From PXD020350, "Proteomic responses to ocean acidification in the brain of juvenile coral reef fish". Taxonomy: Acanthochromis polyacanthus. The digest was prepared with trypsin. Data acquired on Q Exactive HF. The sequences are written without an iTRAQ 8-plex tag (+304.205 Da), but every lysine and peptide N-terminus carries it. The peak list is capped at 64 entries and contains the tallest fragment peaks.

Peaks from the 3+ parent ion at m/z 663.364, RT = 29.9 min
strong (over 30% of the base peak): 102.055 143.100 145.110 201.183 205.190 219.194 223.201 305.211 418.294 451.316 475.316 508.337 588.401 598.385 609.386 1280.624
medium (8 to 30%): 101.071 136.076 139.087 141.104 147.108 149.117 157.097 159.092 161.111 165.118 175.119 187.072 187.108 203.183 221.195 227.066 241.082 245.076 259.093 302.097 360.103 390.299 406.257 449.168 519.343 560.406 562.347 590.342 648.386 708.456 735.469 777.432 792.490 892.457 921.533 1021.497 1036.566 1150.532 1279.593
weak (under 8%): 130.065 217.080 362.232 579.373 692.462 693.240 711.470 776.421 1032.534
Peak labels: 451.316 (y1 +K), 508.337 (y2 +G), 609.386 (y3 +T), 708.456 (y4 +V), 418.294 (b1 +I), 475.316 (b2 +G), 588.401 (b3 +I), 735.469 (b4 +F), 792.490 (b5 +G), 921.533 (b6 +E), 1036.566 (b7 +D), 1280.624 (b9 +ED), 390.299 (a1), 560.406 (a3), 302.097 (GED internal), 360.103 (DED internal), 449.168 (FGED internal), 102.055 (imm. E), 305.211 (tag ion)
Top hit: IGIFGEDEDVTGK, probability 99%
PTMs: only the fixed ones; Intensity explained: 44%; Cleavages seen: 11 of 12; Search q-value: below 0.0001; Precursor neutral mass: 1987.070 Da
Likely co-fragmented peptide: TLEEDEEELFK (3+), giving 519.343 (b2), 598.385 (y2), 648.386 (b3), 711.470 (y3), 777.432 (b4), 892.457 (b5), 1021.497 (b6), 1150.532 (b7)